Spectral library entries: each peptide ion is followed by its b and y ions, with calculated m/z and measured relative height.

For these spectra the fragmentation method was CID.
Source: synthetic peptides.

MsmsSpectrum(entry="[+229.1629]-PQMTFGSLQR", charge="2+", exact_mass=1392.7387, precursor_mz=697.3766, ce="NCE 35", mz=[303.178,327.223,416.262,455.282,503.294,560.315,586.322,687.370,707.383,808.431,834.438,891.460,939.472,978.492,1067.530,1091.576,1219.634], intensity=[117,17,999,416,83,200,333,266,216,450,316,316,366,533,133,316,450], ann=["y_2","b_1","y_3","b_2","y_4","y_5","b_3","b_4","y_6","y_7","b_5","b_6","y_8","b_7","y_9","b_8","b_9"])

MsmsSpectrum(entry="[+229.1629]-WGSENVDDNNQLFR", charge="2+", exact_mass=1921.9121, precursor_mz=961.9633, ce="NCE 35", mz=[322.187,416.250,435.271,473.271,560.303,560.773,563.330,677.373,682.315,689.346,791.416,803.389,902.457,906.443,1017.484,1021.470,1120.538,1132.511,1234.581,1246.554,1360.597,1363.624,1450.656,1488.655,1507.677,1601.739,1748.808], intensity=[10,120,20,60,70,20,30,40,10,210,999,190,240,729,629,150,60,709,190,50,40,50,70,40,180,30,80], ann=["y_2","b_1","y_3","b_2","b_3","y_9²⁺","y_4","y_5","y_11²⁺","b_4","y_6","b_5","b_6","y_7","b_7","y_8","y_9","b_8","y_10","b_9","b_10","y_11","y_12","b_11","y_13","b_12","b_13"])

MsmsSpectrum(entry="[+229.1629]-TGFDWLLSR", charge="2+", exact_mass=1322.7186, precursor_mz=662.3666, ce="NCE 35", mz=[262.151,331.218,375.235,388.239,488.319,535.308,650.335,674.398,789.425,836.414,936.494,949.498,993.515,1062.582,1149.614], intensity=[10,40,20,20,20,40,999,929,30,80,20,130,60,90,70], ann=["y_2","b_1","y_3","b_2","y_4","b_3","b_4","y_5","y_6","b_5","y_7","b_6","y_8","b_7","b_8"])

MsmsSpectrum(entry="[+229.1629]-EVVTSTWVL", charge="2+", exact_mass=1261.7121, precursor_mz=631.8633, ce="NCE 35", mz=[231.170,557.350,605.329,658.397,706.377,846.477,1032.556], intensity=[375,375,125,125,125,375,999], ann=["y_2","b_3","y_5","b_4","y_6","b_6","b_7"])

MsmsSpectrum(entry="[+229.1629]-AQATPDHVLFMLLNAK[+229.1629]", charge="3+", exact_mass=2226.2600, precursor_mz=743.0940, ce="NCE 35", mz=[376.276,429.266,447.313,475.748,525.282,561.356,581.825,589.862,601.351,655.359,674.440,698.403,707.926,720.879,777.421,787.524,813.430,833.963,890.984,918.564,926.503,950.489,1049.558,1065.633,1162.642,1178.717], intensity=[280,20,230,130,240,599,340,10,20,280,340,10,100,689,999,140,30,919,460,90,609,10,20,80,10,40], ann=["y_1","b_2","y_2","b_7²⁺","b_8²⁺","y_3","b_9²⁺","y_8²⁺","b_4","b_10²⁺","y_4","b_5","y_10²⁺","b_11²⁺","b_12²⁺","y_5","b_6","b_13²⁺","b_14²⁺","y_6","b_15²⁺","b_7","b_8","y_7","b_9","y_8"])

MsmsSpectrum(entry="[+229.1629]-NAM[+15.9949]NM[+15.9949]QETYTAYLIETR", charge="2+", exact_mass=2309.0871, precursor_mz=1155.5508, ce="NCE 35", mz=[405.209,415.250,518.293,631.377,794.441,823.364,865.478,966.525,983.948,1080.465,1129.589,1230.636,1344.576,1359.679,1487.738,1679.724], intensity=[250,250,250,500,749,250,500,749,999,749,500,749,250,250,250,250], ann=["y_3","b_2","y_4","y_5","y_6","b_5","y_7","y_8","y_16²⁺","b_7","y_9","y_10","b_9","y_11","y_12","b_12"])

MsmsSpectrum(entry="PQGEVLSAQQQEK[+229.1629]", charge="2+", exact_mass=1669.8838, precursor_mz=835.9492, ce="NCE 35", mz=[283.140,376.276,412.183,480.769,505.318,511.251,580.827,624.335,630.361,633.377,694.883,711.367,723.393,761.435,782.404,787.423,889.494,910.463,960.531,1038.521,1047.563,1160.647,1166.580,1259.716,1295.623,1388.758,1445.780], intensity=[48,301,206,32,285,143,48,254,32,285,32,95,111,396,840,270,460,127,539,95,999,619,32,206,79,16,174], ann=["b_3","y_1","b_4","y_6²⁺","y_2","b_5","y_8²⁺","b_6","y_9²⁺","y_3","y_10²⁺","b_7","y_11²⁺","y_4","b_8","y_12²⁺","y_5","b_9","y_6","b_10","y_7","y_8","b_11","y_9","b_12","y_10","y_11"])